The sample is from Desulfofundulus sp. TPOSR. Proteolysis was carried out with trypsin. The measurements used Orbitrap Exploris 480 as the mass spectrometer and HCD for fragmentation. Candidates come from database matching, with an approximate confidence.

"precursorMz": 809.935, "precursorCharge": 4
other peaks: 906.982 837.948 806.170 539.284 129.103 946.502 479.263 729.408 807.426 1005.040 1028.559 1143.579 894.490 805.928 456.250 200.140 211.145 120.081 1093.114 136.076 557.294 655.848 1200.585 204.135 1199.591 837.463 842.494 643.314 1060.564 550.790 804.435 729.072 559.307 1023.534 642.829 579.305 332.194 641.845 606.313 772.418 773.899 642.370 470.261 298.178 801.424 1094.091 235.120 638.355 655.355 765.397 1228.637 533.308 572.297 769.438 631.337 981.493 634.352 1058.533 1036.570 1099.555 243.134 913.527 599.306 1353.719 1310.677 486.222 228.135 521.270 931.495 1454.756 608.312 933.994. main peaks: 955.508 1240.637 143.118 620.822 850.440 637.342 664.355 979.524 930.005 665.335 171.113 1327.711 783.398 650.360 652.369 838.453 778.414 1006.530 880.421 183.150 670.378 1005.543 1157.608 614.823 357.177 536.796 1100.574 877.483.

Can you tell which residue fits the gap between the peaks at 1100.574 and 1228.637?
That is a gap of 128.063, so it matches glutamine (Q) (residue mass 128.059).

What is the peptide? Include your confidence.
GIEDAKKNMIQVPLSGTTIPHEVIGEFGAGK
Probability: 99%

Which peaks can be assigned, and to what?
immonium F 120.081; y1-H2O+ 129.103; a2+ 143.118; b2+ 171.113; internal-PL-CO 183.150; internal-AK 200.140; y2+ 204.135; internal-PL 211.145; internal-QV 228.135; internal-PH 235.120; internal-IE 243.134; internal-PLS 298.178; y4+ 332.194; internal-PLSGT 456.250; y5+ 479.263; b5+ 486.222; b10++ 550.790; internal-PLSGTT 557.294; y11++ 572.297; b11-NH3++ 606.313; y6+ 608.312; b11++ 614.823; y12++ 620.822; y19+++ 637.342; b12-H2O++ 655.355; b12-NH3++ 655.848; b12++ 664.355; y7+ 665.335; y8+ 778.414; b15-NH3++ 804.435; b8-H2O+ 838.453; y17++ 850.440; y9+ 877.483; y18++ 906.982; b18-NH3++ 933.994; y19-H2O++ 946.502; y19++ 955.508; y20++ 1005.040; y20++ 13C 1005.543; y10+ 1006.530; y30+++ 1060.564; b10+ 1100.574; y11+ 1143.579; b11+ 1228.637; y12+ 1240.637; b12-NH3+ 1310.677; b12+ 1327.711; y13+ 1353.719; y14+ 1454.756